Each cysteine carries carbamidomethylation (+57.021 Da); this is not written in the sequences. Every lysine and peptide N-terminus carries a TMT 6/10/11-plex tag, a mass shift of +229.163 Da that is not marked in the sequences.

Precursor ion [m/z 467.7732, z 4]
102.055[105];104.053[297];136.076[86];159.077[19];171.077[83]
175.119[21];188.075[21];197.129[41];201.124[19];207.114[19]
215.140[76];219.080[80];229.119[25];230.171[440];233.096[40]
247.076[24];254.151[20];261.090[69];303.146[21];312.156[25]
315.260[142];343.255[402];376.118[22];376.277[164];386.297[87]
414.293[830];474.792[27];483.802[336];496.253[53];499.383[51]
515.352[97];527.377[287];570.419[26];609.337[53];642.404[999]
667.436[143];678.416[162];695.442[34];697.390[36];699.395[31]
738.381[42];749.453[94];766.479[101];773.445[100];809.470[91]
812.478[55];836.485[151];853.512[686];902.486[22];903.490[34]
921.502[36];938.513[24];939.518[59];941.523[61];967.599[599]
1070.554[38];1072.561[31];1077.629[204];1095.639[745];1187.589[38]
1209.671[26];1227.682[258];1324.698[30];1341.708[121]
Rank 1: LALDMEISAYRK
Confidence: 99%
Not ruled out: none found
Mods: only the fixed ones
Theoretical neutral mass: 1867.0643 Da
Precursor error: -0.3 ppm
Explained intensity: 77%
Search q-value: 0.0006
Protein match: Lamin-B1 (LMNB1, P20700)
Neutral mass: 1867.064 Da
Residues whose order the peaks leave open: Y10-R11
Peaks accounted for:
  376.277 y1
  695.442 y3
  766.479 y4
  853.512 y5
  483.802 y6^2
  1095.639 y7
  1341.708 y9
  343.255 b1
  414.293 b2
  527.377 b3
  642.404 b4
  773.445 b5
  902.486 b6
  515.352 y2-NH3
  678.416 y3-NH3
  749.453 y4-NH3
  836.485 y5-NH3
  474.792 y6-H2O^2
  1077.629 y7-H2O
  315.260 a1
  386.297 a2
  499.383 a3
  159.077 int(SA)
  201.124 int(IS)
  219.080 int(DM-CO)
  229.119 int(LD)
  233.096 int(ME-CO)
  247.076 int(DM)
  261.090 int(ME)
  376.118 int(DME)
  102.055 imm. E
  104.053 imm. M
  136.076 imm. Y
  230.171 cleaved tag

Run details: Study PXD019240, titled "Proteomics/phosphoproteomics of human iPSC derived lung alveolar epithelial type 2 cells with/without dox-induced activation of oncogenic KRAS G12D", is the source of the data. Derived from Homo sapiens. The sample: strain: iPSC line with NKX2-1 GFP and SFTPC tdTomato reporters; material: iPSC-derived alveolar epithelial type 2 cells; genotype: doxycycline-inducible KRAS G12D in AAVS1; extract: whole proteome; tmt mix: doxycycline vs vehicle. enzyme=trypsin. Instrument of acquisition: Q Exactive HF-X. The peak lists were processed by MaxQuant, which moves fragments of known charge to their 1+ m/z.